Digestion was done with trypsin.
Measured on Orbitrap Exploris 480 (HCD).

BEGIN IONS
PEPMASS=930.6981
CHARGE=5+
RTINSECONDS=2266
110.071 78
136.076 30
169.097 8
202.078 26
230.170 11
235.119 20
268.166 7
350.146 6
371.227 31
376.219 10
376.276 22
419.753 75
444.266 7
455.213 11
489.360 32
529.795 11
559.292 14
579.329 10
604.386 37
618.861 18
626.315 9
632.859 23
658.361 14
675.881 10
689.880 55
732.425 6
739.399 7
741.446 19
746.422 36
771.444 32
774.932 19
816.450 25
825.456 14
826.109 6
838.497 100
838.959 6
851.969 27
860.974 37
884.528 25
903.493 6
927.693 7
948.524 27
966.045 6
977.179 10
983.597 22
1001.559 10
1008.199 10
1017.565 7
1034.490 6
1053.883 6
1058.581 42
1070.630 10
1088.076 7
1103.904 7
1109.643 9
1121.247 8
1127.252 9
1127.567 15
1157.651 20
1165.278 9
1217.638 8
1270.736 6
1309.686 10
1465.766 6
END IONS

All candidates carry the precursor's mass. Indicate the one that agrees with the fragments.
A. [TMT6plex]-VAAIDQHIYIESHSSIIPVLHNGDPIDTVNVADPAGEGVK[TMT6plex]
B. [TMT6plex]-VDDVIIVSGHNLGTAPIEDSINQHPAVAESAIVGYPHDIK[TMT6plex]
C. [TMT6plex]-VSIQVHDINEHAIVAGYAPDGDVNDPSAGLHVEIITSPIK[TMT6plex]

Select B ([TMT6plex]-VDDVIIVSGHNLGTAPIEDSINQHPAVAESAIVGYPHDIK[TMT6plex]). Series b and y, matched ions: 2 for A, 31 for B and 2 for C.

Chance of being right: 0.99
Explained peaks: [(376.276, "y1"), (489.360, "y2"), (604.386, "y3"), (741.446, "y4"), (371.227, "y4++"), (838.497, "y5"), (419.753, "y5++"), (1001.559, "y6"), (1058.581, "y7"), (529.795, "y7++"), (1157.651, "y8"), (579.329, "y8++"), (1270.736, "y9"), (948.524, "y16++"), (977.179, "y25+++"), (444.266, "b2"), (559.292, "b3"), (658.361, "b4"), (771.444, "b5"), (884.528, "b6"), (983.597, "b7"), (1070.630, "b8"), (632.859, "b10++"), (689.880, "b11++"), (746.422, "b12++"), (774.932, "b13++"), (825.456, "b14++"), (860.974, "b15++"), (966.045, "b17++"), (1088.076, "b19++"), (1127.252, "b31+++"), (1109.643, "b9-H2O"), (816.450, "b14-H2O++"), (851.969, "b15-H2O++"), (169.097, "int. AP"), (235.119, "int. HP"), (268.166, "int. PAV"), (350.146, "int. PHD"), (455.213, "int. PIED"), (110.071, "immonium H"), (136.076, "immonium Y"), (230.170, "cleaved tag")]